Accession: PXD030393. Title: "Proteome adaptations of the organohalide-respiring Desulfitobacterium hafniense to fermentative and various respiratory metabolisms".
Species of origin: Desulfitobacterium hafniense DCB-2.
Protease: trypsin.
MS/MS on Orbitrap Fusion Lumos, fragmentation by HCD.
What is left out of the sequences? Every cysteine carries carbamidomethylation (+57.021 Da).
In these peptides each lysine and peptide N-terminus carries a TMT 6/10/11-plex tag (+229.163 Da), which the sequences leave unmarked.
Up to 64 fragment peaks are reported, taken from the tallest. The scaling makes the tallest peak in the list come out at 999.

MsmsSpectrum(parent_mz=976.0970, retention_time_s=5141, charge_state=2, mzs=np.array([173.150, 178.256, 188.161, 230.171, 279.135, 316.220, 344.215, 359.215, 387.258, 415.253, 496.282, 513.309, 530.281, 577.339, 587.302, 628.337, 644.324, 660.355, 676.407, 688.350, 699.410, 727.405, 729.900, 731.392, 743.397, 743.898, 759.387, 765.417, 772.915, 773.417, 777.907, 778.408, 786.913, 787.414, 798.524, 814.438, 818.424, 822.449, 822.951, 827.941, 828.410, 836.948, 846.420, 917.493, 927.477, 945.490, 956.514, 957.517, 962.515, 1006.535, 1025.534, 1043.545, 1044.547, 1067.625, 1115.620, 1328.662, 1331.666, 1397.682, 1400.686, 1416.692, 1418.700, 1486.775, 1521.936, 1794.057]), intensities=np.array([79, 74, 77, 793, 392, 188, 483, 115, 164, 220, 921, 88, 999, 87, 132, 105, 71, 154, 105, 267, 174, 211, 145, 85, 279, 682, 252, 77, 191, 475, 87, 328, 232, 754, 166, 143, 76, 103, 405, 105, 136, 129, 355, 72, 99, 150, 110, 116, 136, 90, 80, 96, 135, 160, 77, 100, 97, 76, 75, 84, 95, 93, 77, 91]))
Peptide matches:
1) EAPKPGDVVVLVGGR [fairly confident, 90%]
Modifications: only the fixed ones
Molecular formula: C82[13C]8H153N21[15N]2O24
Precursor mass error: +6.5 ppm
Explained intensity: 11%
Protein: Phosphoribosylformylglycinamidine synthase (Dhaf_1471, B8FNZ8)
Position in protein: 442-456
Residues whose order the peaks leave open: P3-K4, P5-D7, V10-R15
Marked peaks: 230.171 intact tag | 359.215 b1 | 577.339 b7++ | 676.407 b9++ | 798.524 y8 | 1067.625 y11 | 1521.936 y13